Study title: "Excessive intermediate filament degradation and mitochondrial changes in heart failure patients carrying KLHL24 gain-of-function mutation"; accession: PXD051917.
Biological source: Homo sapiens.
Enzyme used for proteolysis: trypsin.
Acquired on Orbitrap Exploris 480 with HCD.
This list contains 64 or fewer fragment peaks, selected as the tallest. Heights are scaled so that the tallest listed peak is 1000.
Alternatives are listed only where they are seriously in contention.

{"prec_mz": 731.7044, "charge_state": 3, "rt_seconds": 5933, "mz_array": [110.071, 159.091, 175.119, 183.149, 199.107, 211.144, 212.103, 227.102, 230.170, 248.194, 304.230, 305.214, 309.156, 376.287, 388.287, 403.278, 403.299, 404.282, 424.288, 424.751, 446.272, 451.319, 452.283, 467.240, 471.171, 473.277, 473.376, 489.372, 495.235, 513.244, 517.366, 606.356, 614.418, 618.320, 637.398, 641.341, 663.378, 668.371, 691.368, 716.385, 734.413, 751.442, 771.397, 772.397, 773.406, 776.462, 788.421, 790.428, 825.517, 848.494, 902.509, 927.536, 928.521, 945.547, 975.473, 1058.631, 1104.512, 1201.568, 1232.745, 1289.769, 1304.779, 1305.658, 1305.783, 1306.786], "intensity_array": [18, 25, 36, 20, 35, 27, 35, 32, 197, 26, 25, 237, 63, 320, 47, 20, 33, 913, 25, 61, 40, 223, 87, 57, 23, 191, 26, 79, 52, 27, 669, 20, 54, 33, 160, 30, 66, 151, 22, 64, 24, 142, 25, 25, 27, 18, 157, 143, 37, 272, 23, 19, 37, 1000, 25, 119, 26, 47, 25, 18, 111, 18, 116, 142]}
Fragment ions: 175.119 is y1; 305.214 is intact tag; 424.288 is a1; 446.272 is y4; 452.283 is b1; 606.356 is b3; 618.320 is y6; 663.378 is b4; 776.462 is b5; 975.473 is y9; 1104.512 is y10; 1201.568 is y11
Best match: (tmtpro)-FPGGLSEPEEDIGDTAVR
Confidence in the match: 90%
Elemental formula: C89[13C]7H150N22[15N]2O34; Calculated mass: 2192.0922 Da; Precursor mass error: -0.4 ppm; Matched intensity: 10%; Bond coverage: 10 of 17; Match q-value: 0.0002; From protein: Nucleoside diphosphate-linked moiety X motif 6 (NUDT6, P53370); Location: 173-190; Organism: Homo sapiens; Neutral mass: 2192.091 Da
Looks chimeric with: (tmtpro)-VLPPNWK(tmtpro) (2+), giving 451.319 is y1; 517.366 is b2; 614.418 is b3; 637.398 is y2; 751.442 is y3; 825.517 is b5; 848.494 is y4; 945.547 is y5; 1058.631 is y6